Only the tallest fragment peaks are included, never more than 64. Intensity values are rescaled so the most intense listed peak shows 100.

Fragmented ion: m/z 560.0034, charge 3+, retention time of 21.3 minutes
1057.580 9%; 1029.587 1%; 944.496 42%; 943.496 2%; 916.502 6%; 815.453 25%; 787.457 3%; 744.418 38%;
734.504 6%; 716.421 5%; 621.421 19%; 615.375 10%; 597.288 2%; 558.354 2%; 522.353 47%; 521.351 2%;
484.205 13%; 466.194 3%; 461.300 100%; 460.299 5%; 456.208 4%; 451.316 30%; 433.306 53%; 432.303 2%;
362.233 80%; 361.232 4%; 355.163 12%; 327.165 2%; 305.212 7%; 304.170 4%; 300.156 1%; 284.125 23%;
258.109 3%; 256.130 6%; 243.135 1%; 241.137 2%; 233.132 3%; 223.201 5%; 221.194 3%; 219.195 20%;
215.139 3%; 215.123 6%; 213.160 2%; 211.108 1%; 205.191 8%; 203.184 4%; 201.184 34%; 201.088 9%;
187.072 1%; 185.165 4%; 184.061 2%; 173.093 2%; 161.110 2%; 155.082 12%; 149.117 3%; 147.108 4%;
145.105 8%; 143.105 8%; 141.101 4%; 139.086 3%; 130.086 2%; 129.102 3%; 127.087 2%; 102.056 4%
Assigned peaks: 451.316 -> y1, 522.353 -> y2, 621.421 -> y3, 734.504 -> y4, 362.233 -> b1, 461.300 -> b2, 558.354 -> b3, 615.375 -> b4, 744.418 -> b5, 815.453 -> b6, 944.496 -> b7, 1057.580 -> b8, 433.306 -> a2, 716.421 -> a5, 787.457 -> a6, 916.502 -> a7, 1029.587 -> a8, 127.087 -> int PG-CO, 155.082 -> int PG, 173.093 -> int EA-CO, 185.165 -> int LV-CO, 187.072 -> int GE, 201.088 -> int EA, 213.160 -> int LV, 215.139 -> int EL-CO, 243.135 -> int EL, 258.109 -> int GEA, 284.125 -> int PGE, 355.163 -> int PGEA, 484.205 -> int PGEAE, 597.288 -> int PGEAEL, 102.056 -> E immonium, 305.212 -> cleaved tag
Rank 1: (+304.21)-GVPGEAELVAK(+304.21) - near certain
Modifications: an iTRAQ 8-plex tag on the N-terminus and an iTRAQ 8-plex tag on K11; Molecular formula: C61[13C]14H128N18[15N]2O22; Calculated monoisotopic mass: 1676.9922 Da; Precursor mass error: -2.3 ppm; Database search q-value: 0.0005; Protein: Alcohol dehydrogenase (TEU_01930, A0A097QRU3); Position in protein: 328-338; Neutral mass: 1676.988 Da; Stretches of unproven order: none

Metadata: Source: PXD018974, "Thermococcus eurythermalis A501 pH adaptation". The specimen is from Thermococcus eurythermalis. Sample details: strain: A501; material: cells; medium: Thermococcales rich medium; time: mid-exponential phase; mixed conditions: pH 4, pH 7 (control), pH 9; genome: CP008887-CP008888. Protein digestion was performed with trypsin. Run on TripleTOF 5600.